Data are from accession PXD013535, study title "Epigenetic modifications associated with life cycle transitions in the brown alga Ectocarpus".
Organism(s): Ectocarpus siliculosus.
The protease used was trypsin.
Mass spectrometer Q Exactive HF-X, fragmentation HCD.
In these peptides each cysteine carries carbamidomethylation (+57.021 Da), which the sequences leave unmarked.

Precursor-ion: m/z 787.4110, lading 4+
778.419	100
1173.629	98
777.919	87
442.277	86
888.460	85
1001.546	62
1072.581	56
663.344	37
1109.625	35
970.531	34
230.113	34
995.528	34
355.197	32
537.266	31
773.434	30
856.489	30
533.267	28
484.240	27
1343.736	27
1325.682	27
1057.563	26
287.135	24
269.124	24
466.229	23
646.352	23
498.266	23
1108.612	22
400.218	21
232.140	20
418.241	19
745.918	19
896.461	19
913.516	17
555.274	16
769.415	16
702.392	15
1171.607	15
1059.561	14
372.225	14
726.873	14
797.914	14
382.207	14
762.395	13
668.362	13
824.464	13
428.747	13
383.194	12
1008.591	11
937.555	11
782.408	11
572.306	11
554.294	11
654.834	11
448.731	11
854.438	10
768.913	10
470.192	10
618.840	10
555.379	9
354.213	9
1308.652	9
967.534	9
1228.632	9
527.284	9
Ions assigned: 232.14 -> y2, 418.24 -> y4, 533.27 -> y5, 646.35 -> y6, 856.49 -> y8, 428.75 -> y8²⁺, 913.52 -> y9, 970.53 -> y10, 1057.56 -> y11, 1171.61 -> y12, 1228.63 -> y13, 1325.68 -> y14, 663.34 -> y14²⁺, 896.46 -> b9, 448.73 -> b9²⁺, 995.53 -> b10, 498.27 -> b10²⁺, 1108.61 -> b11, 618.84 -> b12²⁺, 726.87 -> b14²⁺, 762.40 -> b15²⁺, 797.91 -> b16²⁺, 1308.65 -> y14-NH3, 654.83 -> y14-NH3²⁺, 383.19 -> b8-NH3²⁺, 967.53 -> a10, 269.12 -> int. NPG, 382.21 -> int. INPG
ID: SPSGRPISNVIQTDAAINPGNSGGPLLDSVGR
Confidence: 0.99
Mods: none | Molecular formula: C132H220N42O47 | Calculated mass: 3145.6116 Da | Precursor mass error: +1.0 ppm | Explained intensity: 33% | Bonds covered: 18 of 31 | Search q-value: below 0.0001 | From protein: Serine type protease, similar to Protease Do-like 1, chloroplast (Esi_0142_0050, D7FK95) | Position in protein: 213-244 | Organism: Ectocarpus siliculosus